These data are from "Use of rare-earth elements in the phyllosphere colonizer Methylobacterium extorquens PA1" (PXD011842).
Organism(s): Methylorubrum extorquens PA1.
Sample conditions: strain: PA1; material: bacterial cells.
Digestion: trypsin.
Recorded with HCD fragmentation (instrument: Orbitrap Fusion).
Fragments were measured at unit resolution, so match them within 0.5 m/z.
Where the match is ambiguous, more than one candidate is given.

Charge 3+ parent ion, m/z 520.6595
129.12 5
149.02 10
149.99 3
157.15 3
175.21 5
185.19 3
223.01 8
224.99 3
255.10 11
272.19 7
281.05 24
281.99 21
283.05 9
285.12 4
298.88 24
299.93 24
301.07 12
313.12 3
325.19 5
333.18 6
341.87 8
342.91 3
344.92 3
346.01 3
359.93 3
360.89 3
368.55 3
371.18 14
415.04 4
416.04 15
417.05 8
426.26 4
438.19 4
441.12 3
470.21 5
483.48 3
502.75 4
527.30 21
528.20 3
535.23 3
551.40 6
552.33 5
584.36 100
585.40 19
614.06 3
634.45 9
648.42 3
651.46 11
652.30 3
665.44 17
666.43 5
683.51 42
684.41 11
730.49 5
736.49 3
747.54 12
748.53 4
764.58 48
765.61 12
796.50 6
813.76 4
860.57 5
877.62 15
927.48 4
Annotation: {"y1": 175.21, "y2": 272.19, "y3": 371.18, "y4": 470.21, "y5": 527.30, "y6": 584.36, "y7": 683.51, "y8": 796.50, "b4": 438.19, "b5": 551.40, "b6": 665.44, "b7": 764.58, "b8": 877.62, "y1-H2O": 157.15, "y2-NH3": 255.10, "b6-NH3": 648.42, "y5 13C": 528.20, "y6 13C": 585.40, "b6 13C": 666.43, "y7 13C": 684.41, "b7 13C": 765.61}
Candidate: IPLNLNVLVGGVVPR
Reliability: 99%
Theoretical neutral mass: 1558.9559 Da; Mass error: +0.5 ppm; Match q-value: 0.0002; Organism: Methylorubrum extorquens